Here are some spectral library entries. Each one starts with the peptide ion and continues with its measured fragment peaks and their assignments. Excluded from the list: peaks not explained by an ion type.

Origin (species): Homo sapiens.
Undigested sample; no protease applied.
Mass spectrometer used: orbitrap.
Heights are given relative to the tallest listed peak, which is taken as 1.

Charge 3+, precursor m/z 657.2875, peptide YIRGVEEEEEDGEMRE
136.076:0.34 Y immonium|148.061:0.26 y1|231.098:0.06 internal EE-CO|241.083:0.37 internal EE-H2O|249.160:0.10 a2|259.093:0.33 internal EE|277.154:0.05 b2|304.162:0.11 y2|
435.203:0.40 y3|490.275:0.06 b4|561.352:0.08 a5|564.248:0.08 y4|589.347:0.07 b5|621.266:0.74 y5|718.388:0.50 b6|736.296:1.00 y6|
847.432:0.70 b7|865.338:0.59 y7|976.371:0.13 y8-H2O|976.470:0.84 b8|994.384:0.21 y8|1105.515:0.21 b9
Conf.: confident, 99%

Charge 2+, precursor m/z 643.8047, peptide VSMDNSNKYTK
104.053:0.23 M immonium|129.103:0.37 y1-H2O|147.113:0.10 y1|159.113:0.12 a2|187.108:0.25 b2|248.161:0.09 y2|550.755:0.14 y9++|635.296:0.10 parent-NH3++|
740.393:0.09 y6|854.438:0.13 y7|969.464:0.57 y8|1100.502:0.28 y9|1187.538:1.00 y10
Conf.: confident, 99%

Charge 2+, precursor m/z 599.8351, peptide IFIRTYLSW
86.097:0.53 L/I immonium|120.081:0.14 F immonium|136.076:0.02 Y immonium|159.092:0.29 W immonium|201.124:0.01 internal LS|205.097:0.78 y1|233.165:0.25 a2|261.160:0.09 b2|
274.118:0.05 y2-H2O|292.129:0.74 y2|530.345:0.05 b4|603.402:0.01 a5|631.393:0.02 b5|766.460:0.18 a6|794.458:0.35 b6|825.424:0.08 y6|
879.546:0.78 a7|907.542:1.00 b7|938.511:0.67 y7|966.581:0.23 a8|976.564:0.25 b8-H2O|994.573:0.75 b8|1067.570:0.02 y8-H2O|1085.581:0.25 y8
Conf.: confident, 99%

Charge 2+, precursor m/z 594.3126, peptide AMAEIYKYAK
84.045:0.03 E-H2O immonium|84.081:0.17 K-NH3 immonium|86.097:0.12 L/I immonium|129.103:0.24 y1-H2O|130.086:0.03 y1-NH3|136.076:0.13 Y immonium|147.113:0.17 y1|173.092:0.04 internal AE-CO|
175.090:0.48 a2|201.087:0.17 internal AE|203.085:0.37 b2|218.151:0.04 y2|274.122:0.15 b3|292.166:0.07 internal YK|314.171:0.05 internal AEI|381.215:0.06 y3|
403.166:0.07 b4|672.372:0.36 y5|785.453:0.24 y6|914.501:0.09 y7|985.541:1.00 y8
Conf.: confident, 99%

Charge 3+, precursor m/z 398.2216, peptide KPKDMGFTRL
84.082:1.00 K-NH3 immonium|86.097:0.20 L/I immonium|104.053:0.07 M immonium|114.092:0.03 y1-H2O|120.081:0.43 F immonium|132.102:0.03 y1|226.156:0.10 b2|235.143:0.02 b4++|
389.252:0.18 y3|536.319:0.08 y4|593.341:0.27 y5|724.381:0.09 y6|839.406:0.39 y7|967.504:0.21 y8|1064.555:0.60 y9
Conf.: confident, 99%

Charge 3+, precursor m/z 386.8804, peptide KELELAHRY
84.045:0.04 E-H2O immonium|84.082:0.90 K-NH3 immonium|86.097:1.00 L/I immonium|102.056:0.12 E immonium|110.072:0.18 H immonium|136.076:0.42 Y immonium|241.119:0.05 b2-NH3|338.182:0.11 y2|
371.229:0.11 b3|475.242:0.69 y3|483.244:0.12 b4-NH3|500.271:0.07 b4|546.279:0.65 y4|659.364:0.35 y5|770.392:0.12 y6-H2O|788.406:0.19 y6|
901.489:0.14 y7|1012.519:0.19 y8-H2O|1030.527:0.18 y8
Conf.: confident, 99%